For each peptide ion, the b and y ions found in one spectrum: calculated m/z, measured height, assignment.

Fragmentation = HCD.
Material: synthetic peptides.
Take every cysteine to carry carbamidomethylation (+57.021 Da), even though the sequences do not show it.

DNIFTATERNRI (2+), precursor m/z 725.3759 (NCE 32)
230.077   56 b(2)
288.203   2 y(2)
343.161   25 b(3)
402.246   4 y(3)
430.241   3 y(7)²⁺
480.765   2 y(8)²⁺
490.230   4 b(4)
554.299   8 y(9)²⁺
558.347   7 y(4)
591.277   3 b(5)
610.841   5 y(10)²⁺
659.829   19 b(11)²⁺
667.862   100 y(11)²⁺
788.437   2 y(6)
859.474   2 y(7)
960.522   3 y(8)
1048.506   2 b(9)
1107.591   3 y(9)

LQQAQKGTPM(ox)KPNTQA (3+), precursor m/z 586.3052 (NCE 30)
218.114   5 y(2)
242.150   100 b(2)
319.161   5 y(3)
370.208   16 b(3)
451.724   29 y(8)²⁺
530.257   17 y(5)
569.304   9 b(5)
594.806   8 y(11)²⁺
614.329   11 b(11)²⁺
658.352   19 y(6)
658.835   16 y(12)²⁺
694.354   28 y(13)²⁺
758.383   96 y(14)²⁺
805.387   16 y(7)
822.412   6 y(15)²⁺
855.468   12 b(8)
902.440   41 y(8)
1060.509   12 y(10)

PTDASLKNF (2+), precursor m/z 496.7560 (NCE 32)
166.086   85 y(1)
199.108   95 b(2)
280.129   75 y(2)
314.135   95 b(3)
385.172   65 b(4)
408.224   100 y(3)
414.217   25 b(8)²⁺
472.204   60 b(5)
521.308   30 y(4)
585.288   30 b(6)
608.340   35 y(5)
679.377   40 y(6)
794.404   65 y(7)
827.426   10 b(8)
895.452   80 y(8)